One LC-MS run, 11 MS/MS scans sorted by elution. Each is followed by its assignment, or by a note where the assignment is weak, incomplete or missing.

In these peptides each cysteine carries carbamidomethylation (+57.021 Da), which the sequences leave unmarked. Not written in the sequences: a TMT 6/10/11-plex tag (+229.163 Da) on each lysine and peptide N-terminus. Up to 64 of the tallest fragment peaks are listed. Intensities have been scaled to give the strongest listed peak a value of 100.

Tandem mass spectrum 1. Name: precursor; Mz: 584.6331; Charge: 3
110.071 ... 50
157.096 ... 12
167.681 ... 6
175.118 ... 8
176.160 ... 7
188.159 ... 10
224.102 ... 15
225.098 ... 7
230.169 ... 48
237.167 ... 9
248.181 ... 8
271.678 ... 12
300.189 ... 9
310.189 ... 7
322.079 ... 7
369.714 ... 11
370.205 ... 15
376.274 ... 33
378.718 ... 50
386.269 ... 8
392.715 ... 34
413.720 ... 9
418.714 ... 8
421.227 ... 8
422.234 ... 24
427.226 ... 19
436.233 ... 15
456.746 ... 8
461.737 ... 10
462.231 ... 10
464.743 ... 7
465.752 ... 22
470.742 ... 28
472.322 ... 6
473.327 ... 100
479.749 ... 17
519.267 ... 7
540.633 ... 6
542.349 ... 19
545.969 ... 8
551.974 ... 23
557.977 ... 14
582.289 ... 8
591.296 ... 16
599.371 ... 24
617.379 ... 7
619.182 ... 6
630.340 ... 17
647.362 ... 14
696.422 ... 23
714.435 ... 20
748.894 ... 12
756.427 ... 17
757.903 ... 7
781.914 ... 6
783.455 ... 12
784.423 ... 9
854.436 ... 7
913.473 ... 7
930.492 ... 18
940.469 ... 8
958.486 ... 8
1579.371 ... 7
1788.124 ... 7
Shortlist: {"RSSSHSS[Phospho]PGSPK": "tentative", "RSSSHSSPGS[Phospho]PK": "tentative"}
These differ only in where the modification sits.
Fragment annotation (top candidate):
376.274  y_1
473.327  y_2
237.167  y_2^2+
617.379  y_4
714.435  y_5
386.269  b_1
647.362  b_4
784.423  b_5
392.715  b_5^2+
436.233  b_6^2+
542.349  y_3-H2O
271.678  y_3-H2O^2+
599.371  y_4-H2O
300.189  y_4-H2O^2+
696.422  y_5-H2O
783.455  y_6-H3PO4
630.340  b_4-NH3
854.436  b_6-NH3
427.226  b_6-H2O^2+
940.469  b_7-H3PO4
470.742  b_7-H3PO4^2+
519.267  b_8-H3PO4^2+
591.296  b_10-H3PO4^2+
756.427  a_5
551.974  parent-H3PO4^3+
225.098  SH internal
322.079  S[Phospho]PG internal
110.071  imm. H
230.169  tag ion

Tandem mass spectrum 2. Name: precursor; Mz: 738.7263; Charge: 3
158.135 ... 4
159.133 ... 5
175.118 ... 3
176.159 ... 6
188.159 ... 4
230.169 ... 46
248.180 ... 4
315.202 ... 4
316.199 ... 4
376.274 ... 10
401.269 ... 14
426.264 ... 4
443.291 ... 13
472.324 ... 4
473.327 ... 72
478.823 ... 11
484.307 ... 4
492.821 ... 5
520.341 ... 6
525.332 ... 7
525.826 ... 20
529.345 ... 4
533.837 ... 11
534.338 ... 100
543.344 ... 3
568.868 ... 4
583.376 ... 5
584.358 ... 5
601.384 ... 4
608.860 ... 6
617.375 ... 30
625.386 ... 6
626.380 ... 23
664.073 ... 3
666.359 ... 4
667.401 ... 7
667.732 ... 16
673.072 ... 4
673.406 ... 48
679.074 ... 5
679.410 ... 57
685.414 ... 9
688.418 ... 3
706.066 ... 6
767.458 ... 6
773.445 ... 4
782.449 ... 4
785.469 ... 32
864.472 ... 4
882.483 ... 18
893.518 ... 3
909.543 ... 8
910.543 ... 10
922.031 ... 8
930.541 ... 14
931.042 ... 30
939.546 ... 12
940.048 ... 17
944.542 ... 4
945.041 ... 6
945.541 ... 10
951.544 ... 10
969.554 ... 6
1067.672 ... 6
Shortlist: {"GRPSKT[Phospho]PS[Phospho]PSQPK": "confident"}
Fragment annotation:
376.274  y_1
473.327  y_2
601.384  y_3
688.418  y_4
785.469  y_5
443.291  b_2
492.821  b_5^2+
583.376  y_3-H2O
584.358  y_3-NH3
767.458  y_5-H2O
951.544  y_7-H3PO4
426.264  b_2-NH3
484.307  b_5-NH3^2+
1067.672  b_6-H3PO4
534.338  b_6-H3PO4^2+
666.359  b_8-H3PO4^2+
706.066  parent-H3PO4^3+
230.169  tag ion

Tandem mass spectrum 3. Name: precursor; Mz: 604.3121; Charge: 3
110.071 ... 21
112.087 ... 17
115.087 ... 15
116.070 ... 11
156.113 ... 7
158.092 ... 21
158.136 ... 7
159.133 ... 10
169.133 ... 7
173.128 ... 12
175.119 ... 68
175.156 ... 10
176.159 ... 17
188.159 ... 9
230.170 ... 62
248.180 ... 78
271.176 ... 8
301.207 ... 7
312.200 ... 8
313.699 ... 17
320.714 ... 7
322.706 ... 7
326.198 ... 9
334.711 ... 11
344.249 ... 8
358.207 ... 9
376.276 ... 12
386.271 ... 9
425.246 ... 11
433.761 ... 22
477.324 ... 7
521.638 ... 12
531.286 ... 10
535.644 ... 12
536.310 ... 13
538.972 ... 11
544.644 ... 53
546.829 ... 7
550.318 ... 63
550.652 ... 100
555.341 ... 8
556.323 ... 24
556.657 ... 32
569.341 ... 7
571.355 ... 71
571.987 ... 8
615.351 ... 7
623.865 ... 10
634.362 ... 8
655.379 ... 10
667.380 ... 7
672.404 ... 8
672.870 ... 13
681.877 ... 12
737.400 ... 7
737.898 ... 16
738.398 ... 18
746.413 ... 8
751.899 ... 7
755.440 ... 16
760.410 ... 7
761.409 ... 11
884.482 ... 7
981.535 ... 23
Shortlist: {"RGS[Phospho]RPEM[Oxidation]TPVSLR": "fairly confident"}
Fragment annotation:
175.119  y_1
571.355  y_5
672.404  y_6
386.271  b_1
158.092  y_1-NH3
271.176  y_2-NH3
358.207  y_3-NH3
655.379  y_6-NH3
755.440  y_7-CH4SO
884.482  y_8-CH4SO
981.535  y_9-CH4SO
334.711  b_4-H3PO4^2+
112.087  imm. R-NH3
230.170  tag ion

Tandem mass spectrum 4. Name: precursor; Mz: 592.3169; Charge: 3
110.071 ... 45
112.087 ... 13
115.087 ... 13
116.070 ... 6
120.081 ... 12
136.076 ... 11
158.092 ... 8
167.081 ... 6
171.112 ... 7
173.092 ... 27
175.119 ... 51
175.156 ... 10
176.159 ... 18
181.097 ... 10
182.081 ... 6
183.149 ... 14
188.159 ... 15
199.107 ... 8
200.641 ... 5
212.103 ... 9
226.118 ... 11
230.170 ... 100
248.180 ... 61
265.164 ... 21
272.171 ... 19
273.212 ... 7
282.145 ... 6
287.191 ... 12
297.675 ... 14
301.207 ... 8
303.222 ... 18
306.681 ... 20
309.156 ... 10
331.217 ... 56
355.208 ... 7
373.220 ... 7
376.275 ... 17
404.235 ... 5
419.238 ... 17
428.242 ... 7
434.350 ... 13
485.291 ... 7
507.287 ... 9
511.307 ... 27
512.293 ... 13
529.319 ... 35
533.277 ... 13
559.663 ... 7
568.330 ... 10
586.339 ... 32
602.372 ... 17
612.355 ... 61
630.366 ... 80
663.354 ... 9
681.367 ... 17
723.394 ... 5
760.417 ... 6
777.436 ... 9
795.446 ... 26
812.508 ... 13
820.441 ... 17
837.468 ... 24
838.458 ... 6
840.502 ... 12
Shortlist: {"T[Phospho]PTTPLPQTPTRR": "tentative", "TPTTPLPQT[Phospho]PTRR": "doubtful", "TPT[Phospho]TPLPQTPTRR": "doubtful"}
These differ only in where the modification sits.
Fragment annotation (top candidate):
175.119  y_1
331.217  y_2
529.319  y_4
265.164  y_4^2+
630.366  y_5
428.242  y_7^2+
158.092  y_1-NH3
512.293  y_4-NH3
306.681  y_5-H2O^2+
837.468  y_7-H2O
838.458  y_7-NH3
419.238  y_7-H2O^2+
511.307  b_3-H3PO4
612.355  b_4-H3PO4
559.663  parent-H3PO4^3+
355.208  PTR internal
681.367  PQTPTR internal
112.087  imm. R-NH3
230.170  tag ion

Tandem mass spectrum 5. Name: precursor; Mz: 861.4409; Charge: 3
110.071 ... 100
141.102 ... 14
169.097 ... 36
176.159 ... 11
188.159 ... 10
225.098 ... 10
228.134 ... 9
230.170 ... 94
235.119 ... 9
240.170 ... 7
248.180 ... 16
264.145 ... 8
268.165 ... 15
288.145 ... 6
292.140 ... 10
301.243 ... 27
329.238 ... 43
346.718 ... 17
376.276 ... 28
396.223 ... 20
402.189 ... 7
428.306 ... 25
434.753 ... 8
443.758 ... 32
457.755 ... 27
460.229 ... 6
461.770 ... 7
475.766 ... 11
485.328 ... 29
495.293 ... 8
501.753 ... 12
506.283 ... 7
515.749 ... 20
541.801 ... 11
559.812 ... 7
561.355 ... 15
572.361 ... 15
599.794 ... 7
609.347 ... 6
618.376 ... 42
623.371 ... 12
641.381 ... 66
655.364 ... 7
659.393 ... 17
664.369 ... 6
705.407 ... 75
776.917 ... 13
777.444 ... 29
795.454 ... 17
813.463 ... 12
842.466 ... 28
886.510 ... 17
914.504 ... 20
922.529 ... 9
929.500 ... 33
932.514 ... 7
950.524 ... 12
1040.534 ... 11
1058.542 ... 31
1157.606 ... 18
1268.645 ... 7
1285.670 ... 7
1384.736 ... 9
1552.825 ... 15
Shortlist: {"VVGSS[Phospho]PGHPAVQVESHSGGQK": "confident"}
Fragment annotation:
376.276  y_1
561.355  y_3
618.376  y_4
705.407  y_5
842.466  y_6
929.500  y_7
1058.542  y_8
1157.606  y_9
1285.670  y_10
1384.736  y_11
1552.825  y_13
776.917  y_13^2+
329.238  b_1
428.306  b_2
485.328  b_3
572.361  b_4
515.749  b_8^2+
599.794  b_10^2+
1040.534  y_8-H2O
1268.645  y_10-NH3
641.381  b_5-H3PO4
795.454  b_7-H3PO4
932.514  b_8-H3PO4
664.369  b_12-H3PO4^2+
301.243  a_1
141.102  PA-CO internal
169.097  PA internal
225.098  SH internal
228.134  VQ internal
235.119  HP internal
268.165  PAV internal
292.140  PGH internal
396.223  PAVQ internal
460.229  PGHPA internal
495.293  PAVQV internal
110.071  imm. H
230.170  tag ion

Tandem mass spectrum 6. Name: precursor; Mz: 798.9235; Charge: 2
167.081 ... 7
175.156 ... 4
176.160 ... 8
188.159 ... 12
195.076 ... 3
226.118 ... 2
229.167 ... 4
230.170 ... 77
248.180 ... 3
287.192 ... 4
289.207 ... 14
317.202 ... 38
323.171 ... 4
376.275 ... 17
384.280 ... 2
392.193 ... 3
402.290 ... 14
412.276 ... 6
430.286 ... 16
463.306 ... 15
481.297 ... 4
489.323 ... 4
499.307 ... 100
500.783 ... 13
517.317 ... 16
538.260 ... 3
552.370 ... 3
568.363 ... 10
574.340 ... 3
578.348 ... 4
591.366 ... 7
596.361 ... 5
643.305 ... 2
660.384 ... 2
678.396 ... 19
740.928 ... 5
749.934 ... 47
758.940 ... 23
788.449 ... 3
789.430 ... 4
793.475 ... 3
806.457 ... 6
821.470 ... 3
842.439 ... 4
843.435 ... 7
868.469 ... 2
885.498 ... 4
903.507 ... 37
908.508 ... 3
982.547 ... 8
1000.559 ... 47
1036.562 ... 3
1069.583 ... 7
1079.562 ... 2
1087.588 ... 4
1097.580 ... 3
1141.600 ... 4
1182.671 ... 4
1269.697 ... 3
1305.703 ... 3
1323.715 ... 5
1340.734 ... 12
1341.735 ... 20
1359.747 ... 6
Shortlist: {"SLS[Phospho]PPQSQSK": "confident"}
Fragment annotation:
376.275  y_1
463.306  y_2
591.366  y_3
678.396  y_4
806.457  y_5
903.507  y_6
1000.559  y_7
500.783  y_7^2+
317.202  b_1
430.286  b_2
574.340  y_3-NH3
660.384  y_4-H2O
788.449  y_5-H2O
789.430  y_5-NH3
885.498  y_6-H2O
982.547  y_7-H2O
1069.583  y_8-H3PO4
1182.671  y_9-H3PO4
412.276  b_2-H2O
499.307  b_3-H3PO4
596.361  b_4-H3PO4
821.470  b_6-H3PO4
908.508  b_7-H3PO4
1036.562  b_8-H3PO4
289.207  a_1
402.290  a_2
749.934  parent-H3PO4^2+
226.118  PQ internal
323.171  PPQ internal
538.260  PPQSQ internal
230.170  tag ion

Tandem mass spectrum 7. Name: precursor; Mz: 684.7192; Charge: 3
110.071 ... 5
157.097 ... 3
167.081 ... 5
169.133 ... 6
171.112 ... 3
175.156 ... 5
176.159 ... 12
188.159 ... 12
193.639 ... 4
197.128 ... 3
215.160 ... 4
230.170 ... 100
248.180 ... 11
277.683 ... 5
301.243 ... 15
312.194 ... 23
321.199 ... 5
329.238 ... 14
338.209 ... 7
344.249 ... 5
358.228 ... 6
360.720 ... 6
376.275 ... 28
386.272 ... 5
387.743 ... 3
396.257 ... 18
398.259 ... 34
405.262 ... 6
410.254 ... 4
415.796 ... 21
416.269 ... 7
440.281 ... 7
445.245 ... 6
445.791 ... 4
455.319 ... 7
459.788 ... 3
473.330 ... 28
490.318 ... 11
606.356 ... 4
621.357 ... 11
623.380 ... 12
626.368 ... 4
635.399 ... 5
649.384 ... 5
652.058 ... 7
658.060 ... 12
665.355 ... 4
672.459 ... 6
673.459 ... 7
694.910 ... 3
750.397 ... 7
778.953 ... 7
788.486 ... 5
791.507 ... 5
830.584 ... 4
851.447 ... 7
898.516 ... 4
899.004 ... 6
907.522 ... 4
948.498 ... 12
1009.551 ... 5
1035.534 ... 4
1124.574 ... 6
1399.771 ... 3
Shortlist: {"VS[Phospho]PAGGTLDDKPK": "fairly confident"}
Fragment annotation:
376.275  y_1
473.330  y_2
830.584  y_3
415.796  y_3^2+
694.910  y_9^2+
778.953  y_11^2+
329.238  b_1
455.319  y_2-H2O
398.259  b_2-H3PO4
1009.551  b_9-H3PO4
1124.574  b_10-H3PO4
301.243  a_1
652.058  parent-H3PO4^3+
230.170  tag ion

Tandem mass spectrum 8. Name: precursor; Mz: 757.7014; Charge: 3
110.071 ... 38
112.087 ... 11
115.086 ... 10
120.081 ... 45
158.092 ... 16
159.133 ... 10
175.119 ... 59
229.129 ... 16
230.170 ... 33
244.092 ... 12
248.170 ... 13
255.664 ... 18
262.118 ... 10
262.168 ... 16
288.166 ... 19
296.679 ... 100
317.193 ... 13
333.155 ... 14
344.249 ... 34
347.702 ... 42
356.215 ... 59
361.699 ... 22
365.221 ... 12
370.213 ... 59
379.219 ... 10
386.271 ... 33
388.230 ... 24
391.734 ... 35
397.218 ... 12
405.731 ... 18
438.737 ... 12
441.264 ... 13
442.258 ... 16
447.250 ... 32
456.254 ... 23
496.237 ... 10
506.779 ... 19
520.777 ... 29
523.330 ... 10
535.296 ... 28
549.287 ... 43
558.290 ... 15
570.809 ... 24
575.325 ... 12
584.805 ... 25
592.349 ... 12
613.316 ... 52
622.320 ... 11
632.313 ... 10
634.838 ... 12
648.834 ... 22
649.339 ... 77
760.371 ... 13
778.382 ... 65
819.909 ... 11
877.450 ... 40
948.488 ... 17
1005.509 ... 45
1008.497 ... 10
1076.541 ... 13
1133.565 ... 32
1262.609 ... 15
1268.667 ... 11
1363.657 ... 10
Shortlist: {"RHS[Phospho]FATEGAGAVENFAAAR": "confident"}
Fragment annotation:
175.119  y_1
317.193  y_3
388.230  y_4
535.296  y_5
649.339  y_6
778.382  y_7
877.450  y_8
948.488  y_9
1005.509  y_10
1076.541  y_11
1133.565  y_12
1262.609  y_13
1363.657  y_14
386.271  b_1
523.330  b_2
262.168  b_2^2+
158.092  y_1-NH3
229.129  y_2-NH3
632.313  y_6-NH3
760.371  y_7-H2O
592.349  b_3-H3PO4
296.679  b_3-H3PO4^2+
370.213  b_4-H3PO4^2+
405.731  b_5-H3PO4^2+
456.254  b_6-H3PO4^2+
496.237  b_6-H2O^2+
520.777  b_7-H3PO4^2+
549.287  b_8-H3PO4^2+
584.805  b_9-H3PO4^2+
613.316  b_10-H3PO4^2+
648.834  b_11-H3PO4^2+
819.909  b_14-H3PO4^2+
244.092  EN internal
262.118  NF internal
333.155  NFA internal
110.071  imm. H
112.087  imm. R-NH3
120.081  imm. F
230.170  tag ion

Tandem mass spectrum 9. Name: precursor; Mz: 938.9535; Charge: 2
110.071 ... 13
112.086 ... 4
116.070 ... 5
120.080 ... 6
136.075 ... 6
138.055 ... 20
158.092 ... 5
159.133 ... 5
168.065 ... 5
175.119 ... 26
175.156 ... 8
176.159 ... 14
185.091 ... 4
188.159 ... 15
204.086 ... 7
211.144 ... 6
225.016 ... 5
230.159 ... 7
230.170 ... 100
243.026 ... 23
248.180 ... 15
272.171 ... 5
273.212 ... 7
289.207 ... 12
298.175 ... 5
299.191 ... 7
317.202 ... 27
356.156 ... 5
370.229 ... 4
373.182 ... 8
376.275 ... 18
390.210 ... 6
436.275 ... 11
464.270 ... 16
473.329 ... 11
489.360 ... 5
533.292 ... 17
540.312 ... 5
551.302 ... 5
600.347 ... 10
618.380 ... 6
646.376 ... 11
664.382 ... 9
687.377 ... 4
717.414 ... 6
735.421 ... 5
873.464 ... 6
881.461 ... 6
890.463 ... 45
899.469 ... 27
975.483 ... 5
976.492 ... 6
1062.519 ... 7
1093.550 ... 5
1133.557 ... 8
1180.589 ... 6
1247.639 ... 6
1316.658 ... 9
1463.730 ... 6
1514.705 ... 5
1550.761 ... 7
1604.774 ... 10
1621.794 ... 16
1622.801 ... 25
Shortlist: {"SFS[Phospho]LASSSNSPISQR": "tentative", "SFSLAS[Phospho]SSNSPISQR": "tentative"}
These differ only in where the modification sits.
Fragment annotation (top candidate):
175.119  y_1
390.210  y_3
600.347  y_5
687.377  y_6
975.483  y_9
1062.519  y_10
1133.557  y_11
317.202  b_1
464.270  b_2
158.092  y_1-NH3
373.182  y_3-NH3
533.292  b_3-H3PO4
646.376  b_4-H3PO4
717.414  b_5-H3PO4
289.207  a_1
436.275  a_2
298.175  SPI internal
112.086  imm. R-NH3
120.080  imm. F
230.170  tag ion
976.492  y_9 M+1

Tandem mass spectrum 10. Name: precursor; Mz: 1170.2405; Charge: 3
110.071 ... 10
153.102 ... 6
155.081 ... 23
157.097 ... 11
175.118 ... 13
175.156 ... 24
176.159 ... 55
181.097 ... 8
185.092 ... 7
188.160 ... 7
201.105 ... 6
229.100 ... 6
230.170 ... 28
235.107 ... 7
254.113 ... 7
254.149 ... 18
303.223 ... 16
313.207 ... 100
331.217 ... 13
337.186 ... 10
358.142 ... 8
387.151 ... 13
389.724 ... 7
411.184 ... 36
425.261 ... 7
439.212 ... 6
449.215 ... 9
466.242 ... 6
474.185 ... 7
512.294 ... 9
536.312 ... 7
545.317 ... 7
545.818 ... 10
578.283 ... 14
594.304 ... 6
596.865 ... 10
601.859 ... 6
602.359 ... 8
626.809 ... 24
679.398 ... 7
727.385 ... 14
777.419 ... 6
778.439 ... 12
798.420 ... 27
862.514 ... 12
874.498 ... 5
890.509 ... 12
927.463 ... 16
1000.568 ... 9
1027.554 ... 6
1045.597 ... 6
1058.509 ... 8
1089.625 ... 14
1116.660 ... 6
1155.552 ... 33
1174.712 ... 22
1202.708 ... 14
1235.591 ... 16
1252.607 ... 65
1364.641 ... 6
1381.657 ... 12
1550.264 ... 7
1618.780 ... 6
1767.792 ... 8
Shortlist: {"T[Phospho]PPRDLPTIPGVTSPSSDEPPMEASQSHLR": "confident"}
Fragment annotation:
175.118  y_1
425.261  y_3
512.294  y_4
727.385  y_6
798.420  y_7
927.463  y_8
1058.509  y_9
1155.552  y_10
578.283  y_10^2+
1252.607  y_11
626.809  y_11^2+
1381.657  y_12
1767.792  y_16
411.184  b_1
594.304  b_8^2+
777.419  b_12^2+
1235.591  y_11-NH3
1364.641  y_12-NH3
778.439  b_5-H3PO4
389.724  b_5-H3PO4^2+
1089.625  b_8-H3PO4
545.317  b_8-H3PO4^2+
1202.708  b_9-H3PO4
601.859  b_9-H3PO4^2+
155.081  PG internal
157.097  GV internal
185.092  SP internal
201.105  PM-CO internal
229.100  PM internal
254.149  PGV internal
358.142  PME internal
387.151  PSSD internal
466.242  PPRD internal
110.071  imm. H
230.170  tag ion
602.359  b_9-H3PO4^2+ M+1

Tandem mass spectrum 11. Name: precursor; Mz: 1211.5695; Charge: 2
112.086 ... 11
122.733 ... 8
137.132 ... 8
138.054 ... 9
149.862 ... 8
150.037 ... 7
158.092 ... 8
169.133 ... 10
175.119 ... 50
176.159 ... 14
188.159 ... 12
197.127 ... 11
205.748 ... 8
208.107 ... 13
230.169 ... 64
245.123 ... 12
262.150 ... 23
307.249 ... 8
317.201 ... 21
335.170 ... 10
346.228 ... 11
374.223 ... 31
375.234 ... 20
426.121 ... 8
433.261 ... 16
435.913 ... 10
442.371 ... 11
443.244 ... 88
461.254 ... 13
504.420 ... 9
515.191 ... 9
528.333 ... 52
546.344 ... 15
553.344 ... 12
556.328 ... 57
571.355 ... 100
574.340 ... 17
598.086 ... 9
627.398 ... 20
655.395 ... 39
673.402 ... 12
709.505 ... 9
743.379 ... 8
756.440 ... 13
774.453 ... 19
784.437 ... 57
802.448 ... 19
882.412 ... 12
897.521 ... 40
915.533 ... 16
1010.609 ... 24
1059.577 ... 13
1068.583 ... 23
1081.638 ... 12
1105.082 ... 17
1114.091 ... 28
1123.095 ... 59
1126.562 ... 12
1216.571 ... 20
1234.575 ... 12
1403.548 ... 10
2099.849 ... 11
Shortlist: {"SGS[Phospho]IVELIAGGGSSCS[Phospho]PVLSR": "leaning", "SGS[Phospho]IVELIAGGGS[Phospho]SCSPVLSR": "doubtful", "SGS[Phospho]IVELIAGGGSS[Phospho]CSPVLSR": "doubtful"}
These differ only in where the modification sits.
Fragment annotation (top candidate):
175.119  y_1
262.150  y_2
375.234  y_3
571.355  y_5
317.201  b_1
374.223  b_2
882.412  b_6
158.092  y_1-NH3
245.123  y_2-NH3
553.344  y_5-H2O
1216.571  y_13-H3PO4
443.244  b_3-H3PO4
556.328  b_4-H3PO4
655.395  b_5-H3PO4
784.437  b_6-H3PO4
897.521  b_7-H3PO4
1010.609  b_8-H3PO4
1081.638  b_9-H3PO4
346.228  a_2
169.133  PV-CO internal
197.127  PV internal
112.086  imm. R-NH3
230.169  tag ion

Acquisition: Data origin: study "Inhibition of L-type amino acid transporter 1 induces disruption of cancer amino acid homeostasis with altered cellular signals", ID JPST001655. The analysed material came from Homo sapiens. The proteins underwent trypsin digestion. These spectra were measured on Q Exactive.